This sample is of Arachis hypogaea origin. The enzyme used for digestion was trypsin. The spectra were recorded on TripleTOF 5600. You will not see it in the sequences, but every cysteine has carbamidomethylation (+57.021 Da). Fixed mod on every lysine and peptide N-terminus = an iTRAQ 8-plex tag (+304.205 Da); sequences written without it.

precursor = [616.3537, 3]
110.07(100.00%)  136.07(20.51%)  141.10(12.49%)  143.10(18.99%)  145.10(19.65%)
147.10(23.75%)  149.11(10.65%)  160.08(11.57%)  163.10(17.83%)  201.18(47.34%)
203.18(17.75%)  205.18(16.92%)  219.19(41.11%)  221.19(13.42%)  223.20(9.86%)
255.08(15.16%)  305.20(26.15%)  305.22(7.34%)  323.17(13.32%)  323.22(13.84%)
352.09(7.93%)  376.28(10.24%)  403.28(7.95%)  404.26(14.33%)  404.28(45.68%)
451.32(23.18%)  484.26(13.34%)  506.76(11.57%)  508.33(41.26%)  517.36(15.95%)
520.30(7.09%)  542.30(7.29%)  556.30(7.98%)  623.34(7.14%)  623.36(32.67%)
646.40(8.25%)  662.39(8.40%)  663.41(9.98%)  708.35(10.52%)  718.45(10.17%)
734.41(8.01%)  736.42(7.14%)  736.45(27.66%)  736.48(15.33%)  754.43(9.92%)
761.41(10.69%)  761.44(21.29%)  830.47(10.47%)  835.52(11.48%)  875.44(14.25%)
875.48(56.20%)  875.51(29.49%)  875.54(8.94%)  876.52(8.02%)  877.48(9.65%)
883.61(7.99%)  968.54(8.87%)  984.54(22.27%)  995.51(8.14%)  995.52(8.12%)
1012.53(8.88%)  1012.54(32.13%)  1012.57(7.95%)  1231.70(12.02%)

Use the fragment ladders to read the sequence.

Taking the precursor at m/z 616.3537 with its charge of 3+, we get a neutral mass of 1846.039 Da.

y series from the C-terminal end, starting value H2O + H+ (19.018):
y1 451.32: +432.30 = K(+304.21)
y2 508.33: +57.01 = G
y3 623.36: +115.03 = possibly D
y4 736.45: +113.09 = L/I
y5 835.52: +99.07 = V
Last y ion to whole peptide (MH+): 1011.53 = a gap of unknown composition

b series (read from the N-terminus; start 1.007, a proton):
b1 404.28: +403.27 = V with the terminal +304.21
b2 517.36: +113.08 = L/I
b3 646.40: +129.04 = E
b4 761.44: +115.04 = D
b5 875.48: +114.04 = N
b6 1012.53: +137.05 = H

That gives VLEDNHVL<gap 115.03>GK; these steps do not settle the rest. L stands for leucine or isoleucine, which have the same mass.

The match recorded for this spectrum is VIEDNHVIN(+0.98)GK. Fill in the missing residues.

115.03 Da is N(+0.98), whose residues add up to 115.027.
Peptide mass: 1846.041 Da (calculated).

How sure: very high
Ion assignments: b5 875.48 | b1 404.28 | y2 508.33 | y3 623.36 | y4 736.45 | y1 451.32 | b4 761.44 | b2 517.36 | y5 835.52 | a1 376.28 | b6 1012.53 | b3 646.40 | b6-NH3 995.51 | b7++ 556.30